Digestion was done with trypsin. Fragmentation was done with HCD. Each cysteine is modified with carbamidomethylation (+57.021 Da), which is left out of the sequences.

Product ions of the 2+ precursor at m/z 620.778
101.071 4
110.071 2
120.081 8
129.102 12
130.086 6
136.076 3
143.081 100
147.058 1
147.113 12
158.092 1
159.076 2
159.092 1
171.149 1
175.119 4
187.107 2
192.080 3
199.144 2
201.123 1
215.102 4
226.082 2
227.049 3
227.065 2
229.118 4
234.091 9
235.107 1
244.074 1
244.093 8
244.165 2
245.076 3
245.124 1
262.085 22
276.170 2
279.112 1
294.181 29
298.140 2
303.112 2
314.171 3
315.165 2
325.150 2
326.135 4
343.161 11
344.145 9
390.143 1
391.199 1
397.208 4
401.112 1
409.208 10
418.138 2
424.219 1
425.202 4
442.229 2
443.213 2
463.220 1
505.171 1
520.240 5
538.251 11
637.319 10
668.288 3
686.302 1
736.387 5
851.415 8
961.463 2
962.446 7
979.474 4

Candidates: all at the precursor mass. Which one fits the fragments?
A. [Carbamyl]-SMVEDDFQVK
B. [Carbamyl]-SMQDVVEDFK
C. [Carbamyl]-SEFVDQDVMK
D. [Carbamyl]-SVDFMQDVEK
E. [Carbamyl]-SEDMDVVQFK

[Carbamyl]-SMQDVVEDFK, labeled B.

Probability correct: 0.85
Alternative assignments: NM[Oxidation]QDVVEDFK [0.15]
Identified fragments (top candidate):
101.071 immonium Q
120.081 immonium F
129.102 y1-H2O
130.086 y1-NH3
147.113 y1
234.091 a2
244.074 b2-H2O
262.085 b2
276.170 y2-H2O
294.181 y2
314.171 internal DVV
326.135 internal VED-H2O
343.161 internal QDV
344.145 internal VED
390.143 b3
391.199 y3-H2O
409.208 y3
442.229 internal QDVV
443.213 internal DVVE
505.171 b4
520.240 y4-H2O
538.251 y4
637.319 y5
736.387 y6
851.415 y7
961.463 y8-H2O
962.446 y8-NH3
979.474 y8